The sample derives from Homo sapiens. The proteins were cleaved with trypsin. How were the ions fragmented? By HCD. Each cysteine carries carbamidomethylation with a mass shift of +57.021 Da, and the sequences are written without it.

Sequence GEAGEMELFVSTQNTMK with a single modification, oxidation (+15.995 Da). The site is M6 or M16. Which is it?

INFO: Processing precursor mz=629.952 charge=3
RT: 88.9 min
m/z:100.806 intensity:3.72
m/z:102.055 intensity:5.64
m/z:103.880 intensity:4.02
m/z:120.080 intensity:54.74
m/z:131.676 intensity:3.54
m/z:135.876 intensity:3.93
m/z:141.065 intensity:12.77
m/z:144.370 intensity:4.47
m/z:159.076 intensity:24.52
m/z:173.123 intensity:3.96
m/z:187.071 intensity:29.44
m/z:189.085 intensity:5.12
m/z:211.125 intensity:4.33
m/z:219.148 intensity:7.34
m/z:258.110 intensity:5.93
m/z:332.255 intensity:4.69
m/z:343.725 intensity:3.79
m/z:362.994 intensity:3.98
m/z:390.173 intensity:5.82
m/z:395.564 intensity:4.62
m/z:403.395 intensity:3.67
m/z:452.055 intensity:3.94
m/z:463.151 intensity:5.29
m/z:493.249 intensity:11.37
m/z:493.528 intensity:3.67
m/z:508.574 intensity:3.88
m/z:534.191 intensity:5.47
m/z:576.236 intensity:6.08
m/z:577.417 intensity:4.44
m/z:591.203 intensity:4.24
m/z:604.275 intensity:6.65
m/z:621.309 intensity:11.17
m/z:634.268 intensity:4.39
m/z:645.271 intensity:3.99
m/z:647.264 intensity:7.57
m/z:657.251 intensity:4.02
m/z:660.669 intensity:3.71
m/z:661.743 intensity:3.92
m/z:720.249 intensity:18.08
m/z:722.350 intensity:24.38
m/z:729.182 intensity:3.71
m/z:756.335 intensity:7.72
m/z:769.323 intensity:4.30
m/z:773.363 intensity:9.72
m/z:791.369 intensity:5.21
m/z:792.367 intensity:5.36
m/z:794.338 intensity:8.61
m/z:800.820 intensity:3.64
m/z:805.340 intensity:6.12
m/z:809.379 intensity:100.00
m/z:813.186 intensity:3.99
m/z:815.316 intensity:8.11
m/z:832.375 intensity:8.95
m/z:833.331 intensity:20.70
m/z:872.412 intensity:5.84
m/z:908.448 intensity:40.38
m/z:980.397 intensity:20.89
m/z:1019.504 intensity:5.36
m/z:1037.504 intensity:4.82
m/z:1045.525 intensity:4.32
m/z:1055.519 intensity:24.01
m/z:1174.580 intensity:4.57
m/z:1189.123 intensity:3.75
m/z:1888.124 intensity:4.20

The site of modification is M6; the peptide is GEAGEM[+15.9949]ELFVSTQNTMK. Ion(s) y6 at 722.350, y7 at 809.379 and y8 at 908.448: match for M6, no match for M16.

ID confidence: 0.99
Annotation: 102.055: immonium E; 120.080: immonium F; 159.076: a2; 187.071: b2; 189.085: internal-ST; 258.110: b3; 463.151: internal-GEM[+15.9949]E; 493.249: y4; 591.203: b6; 604.275: y5-NH3; 621.309: y5; 720.249: b7; 722.350: y6; 791.369: y7-H2O; 792.367: y7-H2O+i; 805.340: a8; 809.379: y7; 815.316: b8-H2O; 833.331: b8; 908.448: y8; 980.397: b9; 1037.504: y9-H2O; 1055.519: y9